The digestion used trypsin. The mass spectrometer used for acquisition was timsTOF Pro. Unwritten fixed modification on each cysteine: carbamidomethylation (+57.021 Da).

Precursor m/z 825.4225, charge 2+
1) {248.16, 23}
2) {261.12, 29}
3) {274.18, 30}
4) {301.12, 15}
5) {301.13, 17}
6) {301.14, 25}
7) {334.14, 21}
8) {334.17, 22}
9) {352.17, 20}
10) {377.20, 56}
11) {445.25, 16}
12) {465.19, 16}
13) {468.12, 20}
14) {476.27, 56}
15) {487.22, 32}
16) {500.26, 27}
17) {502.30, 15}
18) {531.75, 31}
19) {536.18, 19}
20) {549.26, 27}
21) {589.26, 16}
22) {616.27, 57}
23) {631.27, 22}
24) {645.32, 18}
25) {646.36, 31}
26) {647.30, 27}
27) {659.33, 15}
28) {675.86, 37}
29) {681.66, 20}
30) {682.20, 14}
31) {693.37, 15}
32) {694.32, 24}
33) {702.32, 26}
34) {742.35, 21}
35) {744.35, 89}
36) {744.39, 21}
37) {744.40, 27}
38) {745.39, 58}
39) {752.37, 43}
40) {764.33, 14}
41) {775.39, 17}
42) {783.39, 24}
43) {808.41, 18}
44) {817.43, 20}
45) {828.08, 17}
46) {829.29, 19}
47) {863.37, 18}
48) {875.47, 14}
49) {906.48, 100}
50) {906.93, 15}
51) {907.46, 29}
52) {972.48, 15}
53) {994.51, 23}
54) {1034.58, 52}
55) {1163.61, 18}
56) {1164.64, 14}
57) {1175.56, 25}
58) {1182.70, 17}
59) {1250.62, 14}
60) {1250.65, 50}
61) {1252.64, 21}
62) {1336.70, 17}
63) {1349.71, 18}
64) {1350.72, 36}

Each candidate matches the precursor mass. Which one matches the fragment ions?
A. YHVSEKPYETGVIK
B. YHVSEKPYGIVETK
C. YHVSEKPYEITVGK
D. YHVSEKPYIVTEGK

B, namely YHVSEKPYGIVETK.

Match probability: 99%
What each peak is: 248.16 is y(2); 377.20 is y(3); 476.27 is y(4); 646.36 is y(6); 906.48 is y(8); 1034.58 is y(9); 1163.61 is y(10); 1250.65 is y(11); 1349.71 is y(12); 301.13 is b(2); 487.22 is b(4); 616.27 is b(5); 744.35 is b(6); 752.37 is b(13)^2+